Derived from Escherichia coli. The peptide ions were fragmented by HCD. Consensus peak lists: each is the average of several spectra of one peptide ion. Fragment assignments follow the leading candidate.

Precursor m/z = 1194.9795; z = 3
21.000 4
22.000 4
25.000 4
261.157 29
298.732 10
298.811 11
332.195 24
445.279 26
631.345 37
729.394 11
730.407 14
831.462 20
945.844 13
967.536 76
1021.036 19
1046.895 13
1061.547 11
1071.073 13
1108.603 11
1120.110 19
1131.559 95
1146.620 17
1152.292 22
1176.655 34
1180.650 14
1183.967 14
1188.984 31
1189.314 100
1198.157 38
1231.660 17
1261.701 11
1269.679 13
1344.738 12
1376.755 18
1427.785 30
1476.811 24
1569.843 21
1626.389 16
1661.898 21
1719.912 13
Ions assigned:
261.157 → y2
332.195 → y3
445.279 → y4
631.345 → y6
730.407 → y7
831.462 → y8
1231.660 → y12
1344.738 → y13
1261.701 → y24++
1427.785 → y27++
1152.292 → y33+++
729.394 → b7
1061.547 → b10
1021.036 → b19++
1120.110 → b21++
1176.655 → b22++
1269.679 → b24++
1376.755 → b26++
1476.811 → b28++
1569.843 → b30++
1626.389 → b31++
1661.898 → b32++
1188.984 → p-H2O+++
1189.314 → p-NH3+++
Peptide call: KGSSLQQGFQKPAQAVNRDVVIGETITVGELANK
ID confidence: 0.90
Modifications: none; Molecular formula: C155H260N46O51; Share of listed intensity explained: 63%; Bonds covered: 13 of 33; Protein: Translation initiation factor IF-2 (infB, P0A705); Protein's organism: Escherichia coli